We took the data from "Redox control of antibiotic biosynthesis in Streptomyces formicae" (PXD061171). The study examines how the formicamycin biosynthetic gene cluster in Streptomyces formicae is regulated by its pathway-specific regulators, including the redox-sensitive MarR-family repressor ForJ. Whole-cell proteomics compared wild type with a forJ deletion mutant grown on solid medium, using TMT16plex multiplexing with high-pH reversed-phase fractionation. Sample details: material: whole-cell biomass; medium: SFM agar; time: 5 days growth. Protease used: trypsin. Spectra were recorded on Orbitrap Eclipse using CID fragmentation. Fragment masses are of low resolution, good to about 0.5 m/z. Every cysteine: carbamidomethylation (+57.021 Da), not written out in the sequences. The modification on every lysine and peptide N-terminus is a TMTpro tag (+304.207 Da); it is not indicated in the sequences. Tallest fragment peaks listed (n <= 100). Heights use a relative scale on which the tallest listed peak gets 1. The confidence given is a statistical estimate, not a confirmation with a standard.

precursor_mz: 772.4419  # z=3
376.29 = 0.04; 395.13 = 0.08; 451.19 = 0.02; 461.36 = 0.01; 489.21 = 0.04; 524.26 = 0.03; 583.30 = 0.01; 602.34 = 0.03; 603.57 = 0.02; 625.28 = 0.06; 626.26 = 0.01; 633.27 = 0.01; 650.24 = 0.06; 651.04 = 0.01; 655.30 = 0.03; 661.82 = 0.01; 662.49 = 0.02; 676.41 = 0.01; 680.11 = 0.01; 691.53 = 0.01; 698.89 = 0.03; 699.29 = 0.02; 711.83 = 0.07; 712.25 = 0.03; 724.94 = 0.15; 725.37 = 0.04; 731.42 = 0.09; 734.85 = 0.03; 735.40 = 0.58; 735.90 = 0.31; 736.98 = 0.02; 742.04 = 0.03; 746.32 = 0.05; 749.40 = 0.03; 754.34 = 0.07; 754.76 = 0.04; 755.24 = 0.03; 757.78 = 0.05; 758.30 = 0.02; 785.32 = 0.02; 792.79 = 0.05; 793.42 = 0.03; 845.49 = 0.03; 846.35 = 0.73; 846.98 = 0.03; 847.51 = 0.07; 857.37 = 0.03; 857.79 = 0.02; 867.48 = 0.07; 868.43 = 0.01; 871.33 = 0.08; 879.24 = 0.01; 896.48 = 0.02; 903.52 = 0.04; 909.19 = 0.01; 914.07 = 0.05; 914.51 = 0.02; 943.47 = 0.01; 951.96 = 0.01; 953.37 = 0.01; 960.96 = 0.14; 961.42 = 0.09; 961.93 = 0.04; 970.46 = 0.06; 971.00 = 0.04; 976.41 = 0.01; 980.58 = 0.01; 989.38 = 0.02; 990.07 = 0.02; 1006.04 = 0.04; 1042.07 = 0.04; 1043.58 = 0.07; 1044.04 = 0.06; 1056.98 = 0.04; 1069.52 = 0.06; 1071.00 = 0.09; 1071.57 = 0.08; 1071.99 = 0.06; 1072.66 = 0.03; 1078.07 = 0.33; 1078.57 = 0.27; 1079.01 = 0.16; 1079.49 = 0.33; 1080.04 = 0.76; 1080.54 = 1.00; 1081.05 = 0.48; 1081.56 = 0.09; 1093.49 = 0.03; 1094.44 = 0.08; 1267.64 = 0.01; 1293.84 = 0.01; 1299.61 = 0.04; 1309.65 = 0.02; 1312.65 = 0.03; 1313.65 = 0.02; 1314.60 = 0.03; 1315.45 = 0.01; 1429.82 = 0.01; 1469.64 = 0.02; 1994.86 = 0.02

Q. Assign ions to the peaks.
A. {"395.13": "y3 +GYR", "524.26": "y4 +E", "625.28": "y5 +T", "754.34": "y6 +E", "867.48": "y7 +L", "1299.61": "y8 +K", "650.24": "y8^2", "735.40": "y10^2 +GI", "793.42": "y11^2 +D", "857.37": "y12^2 +E", "914.07": "y13^2 +L", "970.46": "y14^2 +L", "376.29": "b1 +A", "489.21": "b2 +L", "602.34": "b3 +L", "731.42": "b4 +E", "903.52": "b6 +DG", "724.94": "b8^2 +IK", "960.96": "b12^2", "1071.00": "b14^2 +GY", "846.35": "b10^2 or b5", "626.26": "y5 M+1", "868.43": "y7 M+1"}

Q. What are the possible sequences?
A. ALLEDGIKLETEGYR
Est. probability: 0.99

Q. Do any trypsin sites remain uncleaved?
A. No cut occurred after K8, so the count is 1.

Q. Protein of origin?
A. S-adenosylmethionine synthase (metK, A0A291Q450), residues 225 to 239.

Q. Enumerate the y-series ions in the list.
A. y3, y4, y5, y6, y7, y8, y10, y11, y12, y13 and y14.